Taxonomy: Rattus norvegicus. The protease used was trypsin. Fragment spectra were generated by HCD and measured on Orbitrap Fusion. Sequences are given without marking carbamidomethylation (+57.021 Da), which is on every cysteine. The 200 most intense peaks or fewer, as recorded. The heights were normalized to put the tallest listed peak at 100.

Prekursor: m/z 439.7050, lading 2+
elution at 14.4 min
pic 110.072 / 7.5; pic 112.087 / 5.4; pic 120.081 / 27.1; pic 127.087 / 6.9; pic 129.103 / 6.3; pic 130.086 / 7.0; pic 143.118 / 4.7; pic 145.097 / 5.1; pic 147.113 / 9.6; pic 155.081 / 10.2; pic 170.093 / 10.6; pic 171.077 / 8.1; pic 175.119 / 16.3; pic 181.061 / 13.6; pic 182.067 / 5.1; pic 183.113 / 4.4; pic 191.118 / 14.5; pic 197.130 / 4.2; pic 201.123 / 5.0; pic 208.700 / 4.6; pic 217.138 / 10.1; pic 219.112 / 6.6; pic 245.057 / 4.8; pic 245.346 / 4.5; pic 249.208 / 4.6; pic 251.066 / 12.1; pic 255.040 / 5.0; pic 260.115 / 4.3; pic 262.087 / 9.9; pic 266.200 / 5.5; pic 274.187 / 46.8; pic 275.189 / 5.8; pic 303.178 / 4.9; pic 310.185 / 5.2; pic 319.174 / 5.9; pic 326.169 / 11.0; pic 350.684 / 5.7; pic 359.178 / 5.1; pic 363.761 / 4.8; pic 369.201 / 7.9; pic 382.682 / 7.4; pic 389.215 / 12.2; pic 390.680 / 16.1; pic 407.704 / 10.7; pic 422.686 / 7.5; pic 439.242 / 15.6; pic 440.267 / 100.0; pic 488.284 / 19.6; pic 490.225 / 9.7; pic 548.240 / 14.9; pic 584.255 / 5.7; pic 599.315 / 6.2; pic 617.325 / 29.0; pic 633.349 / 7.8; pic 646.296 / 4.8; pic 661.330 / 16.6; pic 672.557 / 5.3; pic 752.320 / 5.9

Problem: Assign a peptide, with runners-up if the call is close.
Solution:
1. NM[Oxidation]EVDVR - 0.99

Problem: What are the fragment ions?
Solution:
- y2, 274.187
- y5, 617.325
- y4, 488.284
- y1, 175.119
- y3, 389.215
- precursor-CH4SO++, 407.704
- b2, 262.087
- y6++, 382.682
- y5-H2O, 599.315
- y2 isotope, 275.189
- y6-CH4SO++, 350.684
- imm. R-NH3, 112.087
- b2-NH3, 245.057

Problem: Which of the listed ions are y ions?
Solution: y1, y2, y3, y4, y5 and y6.

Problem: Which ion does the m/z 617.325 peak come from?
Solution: At m/z 617.325 the ion is y5, which denotes the last 5 residues (EVDVR), charge 1+.

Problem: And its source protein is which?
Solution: Sphingosine-1-phosphate lyase 1 (Sgpl1, Q8CHN6), residues 264 to 270.